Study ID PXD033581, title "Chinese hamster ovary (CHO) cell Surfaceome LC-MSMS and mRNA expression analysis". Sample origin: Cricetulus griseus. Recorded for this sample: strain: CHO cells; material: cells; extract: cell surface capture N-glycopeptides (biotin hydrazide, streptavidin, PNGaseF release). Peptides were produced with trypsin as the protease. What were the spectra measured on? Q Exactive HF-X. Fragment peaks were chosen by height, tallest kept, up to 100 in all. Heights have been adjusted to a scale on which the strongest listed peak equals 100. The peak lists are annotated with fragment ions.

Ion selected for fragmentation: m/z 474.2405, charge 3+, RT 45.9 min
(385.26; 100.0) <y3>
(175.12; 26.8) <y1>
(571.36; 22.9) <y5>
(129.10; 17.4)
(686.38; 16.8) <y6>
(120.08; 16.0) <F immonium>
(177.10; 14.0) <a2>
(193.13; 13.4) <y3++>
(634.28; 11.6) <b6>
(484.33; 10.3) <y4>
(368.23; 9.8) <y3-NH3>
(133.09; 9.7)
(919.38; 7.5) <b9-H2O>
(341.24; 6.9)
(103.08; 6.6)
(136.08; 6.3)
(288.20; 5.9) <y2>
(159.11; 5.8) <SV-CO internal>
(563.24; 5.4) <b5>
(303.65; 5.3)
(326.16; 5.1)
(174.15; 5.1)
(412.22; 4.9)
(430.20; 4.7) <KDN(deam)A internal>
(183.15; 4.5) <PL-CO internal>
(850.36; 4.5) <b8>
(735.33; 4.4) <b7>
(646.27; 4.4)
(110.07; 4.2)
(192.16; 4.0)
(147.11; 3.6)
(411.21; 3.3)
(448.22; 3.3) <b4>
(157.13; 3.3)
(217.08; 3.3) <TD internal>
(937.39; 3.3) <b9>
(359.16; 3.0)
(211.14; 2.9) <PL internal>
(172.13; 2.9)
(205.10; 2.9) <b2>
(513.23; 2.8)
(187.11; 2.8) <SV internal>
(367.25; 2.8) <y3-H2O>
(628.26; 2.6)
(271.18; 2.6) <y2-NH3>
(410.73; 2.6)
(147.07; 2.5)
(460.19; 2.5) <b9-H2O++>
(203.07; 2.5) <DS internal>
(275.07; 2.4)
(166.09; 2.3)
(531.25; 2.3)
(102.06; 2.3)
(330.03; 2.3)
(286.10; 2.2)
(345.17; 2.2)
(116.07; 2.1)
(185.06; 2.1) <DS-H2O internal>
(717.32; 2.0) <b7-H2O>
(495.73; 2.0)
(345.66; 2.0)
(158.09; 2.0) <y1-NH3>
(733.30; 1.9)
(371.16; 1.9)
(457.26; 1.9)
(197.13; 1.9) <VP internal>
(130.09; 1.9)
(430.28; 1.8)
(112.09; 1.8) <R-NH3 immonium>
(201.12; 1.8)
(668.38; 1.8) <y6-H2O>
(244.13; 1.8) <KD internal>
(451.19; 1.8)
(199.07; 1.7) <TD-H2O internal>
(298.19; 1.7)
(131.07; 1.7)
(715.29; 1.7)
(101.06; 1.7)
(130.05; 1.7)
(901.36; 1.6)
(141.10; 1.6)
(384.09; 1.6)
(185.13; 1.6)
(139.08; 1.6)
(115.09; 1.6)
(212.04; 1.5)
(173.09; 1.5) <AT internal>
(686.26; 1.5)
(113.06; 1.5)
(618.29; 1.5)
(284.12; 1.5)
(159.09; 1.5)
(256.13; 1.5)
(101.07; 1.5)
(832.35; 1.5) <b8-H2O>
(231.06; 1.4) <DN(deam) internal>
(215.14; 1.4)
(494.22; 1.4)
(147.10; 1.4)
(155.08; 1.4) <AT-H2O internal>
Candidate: GFKDN(deam)ATDSVPLR (confidence 99%)
PTMs: deamidation on N5; Calculated mass: 1419.6994 Da; Explained intensity: 65%; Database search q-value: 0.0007; Precursor neutral mass: 1419.700 Da; Order not shown by the fragments: G1-F2, K3-D4